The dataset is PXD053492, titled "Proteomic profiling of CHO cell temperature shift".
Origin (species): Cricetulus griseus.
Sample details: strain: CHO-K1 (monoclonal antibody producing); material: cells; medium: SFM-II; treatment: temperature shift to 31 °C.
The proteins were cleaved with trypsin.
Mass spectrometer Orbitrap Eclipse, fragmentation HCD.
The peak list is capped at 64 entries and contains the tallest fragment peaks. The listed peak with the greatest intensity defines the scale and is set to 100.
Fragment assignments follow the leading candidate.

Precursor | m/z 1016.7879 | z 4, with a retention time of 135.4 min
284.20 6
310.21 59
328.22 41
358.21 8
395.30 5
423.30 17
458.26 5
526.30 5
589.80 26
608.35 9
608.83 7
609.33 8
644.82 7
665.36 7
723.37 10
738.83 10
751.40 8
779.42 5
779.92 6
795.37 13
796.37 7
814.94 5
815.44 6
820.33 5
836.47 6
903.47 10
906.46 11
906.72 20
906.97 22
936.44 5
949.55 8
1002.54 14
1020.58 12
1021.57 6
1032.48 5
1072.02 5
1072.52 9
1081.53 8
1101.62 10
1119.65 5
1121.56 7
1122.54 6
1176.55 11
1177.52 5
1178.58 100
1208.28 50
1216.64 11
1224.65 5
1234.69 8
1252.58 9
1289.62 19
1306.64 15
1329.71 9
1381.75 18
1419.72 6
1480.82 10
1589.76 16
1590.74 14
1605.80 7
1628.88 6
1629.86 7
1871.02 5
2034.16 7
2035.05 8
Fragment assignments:
y3 358.21
y5 608.35
y6 723.37
y7 836.47
y8 949.55
y9 1020.58
y10 1119.65
y11 1234.69
y12 1381.75
y13 1480.82
y34(3+) 1208.28
b3 328.22
y11-H2O(2+) 608.83
y11-NH3(2+) 609.33
b3-H2O 310.21
b4-H2O 423.30
int VAL 284.20
int PPFLA 526.30
Call: IITIPPFLAYGEEGDGKDIPGQASLVFDVALLDLHNPK as its M+1 isotope
Est. probability: 80%
Runners-up: IITIPPFLAYGEEGDGKDIPGQ(deam)ASLVFDVALLDLHNPK [5%]
Either deamidation, or the instrument picked a heavier isotope.
Neutral mass: 4063.122 Da (M+1 peak)